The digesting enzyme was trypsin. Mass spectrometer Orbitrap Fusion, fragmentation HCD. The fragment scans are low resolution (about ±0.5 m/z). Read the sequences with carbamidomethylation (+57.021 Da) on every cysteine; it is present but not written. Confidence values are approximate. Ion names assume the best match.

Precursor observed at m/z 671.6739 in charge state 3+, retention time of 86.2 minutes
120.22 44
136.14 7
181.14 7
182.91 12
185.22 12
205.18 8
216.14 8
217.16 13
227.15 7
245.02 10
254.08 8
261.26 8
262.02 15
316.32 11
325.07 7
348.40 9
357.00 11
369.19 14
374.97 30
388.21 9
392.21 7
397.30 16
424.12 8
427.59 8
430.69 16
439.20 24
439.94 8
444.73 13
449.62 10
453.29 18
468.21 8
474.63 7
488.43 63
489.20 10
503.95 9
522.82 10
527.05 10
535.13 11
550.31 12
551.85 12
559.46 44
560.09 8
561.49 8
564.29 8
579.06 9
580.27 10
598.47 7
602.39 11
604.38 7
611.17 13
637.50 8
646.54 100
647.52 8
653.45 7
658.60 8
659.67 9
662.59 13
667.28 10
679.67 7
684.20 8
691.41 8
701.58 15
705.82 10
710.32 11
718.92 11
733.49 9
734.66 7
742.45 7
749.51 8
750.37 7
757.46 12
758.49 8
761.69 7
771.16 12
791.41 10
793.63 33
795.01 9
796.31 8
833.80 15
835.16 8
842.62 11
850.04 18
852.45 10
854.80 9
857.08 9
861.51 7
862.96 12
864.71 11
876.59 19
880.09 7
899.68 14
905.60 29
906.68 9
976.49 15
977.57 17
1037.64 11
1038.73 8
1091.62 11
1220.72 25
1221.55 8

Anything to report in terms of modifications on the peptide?
No modification to report.

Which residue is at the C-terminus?
R = arginine.

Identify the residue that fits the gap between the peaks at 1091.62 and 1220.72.
The spacing comes out at 129.10. That corresponds to glutamate (E), residue mass 129.04.

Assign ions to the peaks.
646.54: y6
488.43: y4
120.22: F immonium
559.46: y5
793.63: y7
905.60: b8
1220.72: b11
876.59: b16^2
701.58: b6
899.68: y16^2
611.17: b11^2
1091.62: b10
718.92: b13-18^2
1037.64: y9
245.02: y4^2
906.68: b8 M+1
216.14: b2
1038.73: y9 M+1
1221.55: b11 M+1
647.52: y6 M+1

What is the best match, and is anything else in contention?
SQSRLEGFADEFSAILSR - 99%

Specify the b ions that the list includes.
b2, b6, b8, b10, b11 and b16.

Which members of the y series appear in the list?
y4, y5, y6, y7, y9 and y16.

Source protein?
Tol-Pal system protein TolQ (tolQ, A0AAX3WGP1), residues 211 to 228.

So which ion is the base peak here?
That peak, m/z 646.54, is y6: the last 6 residues (SAILSR), charge 1+.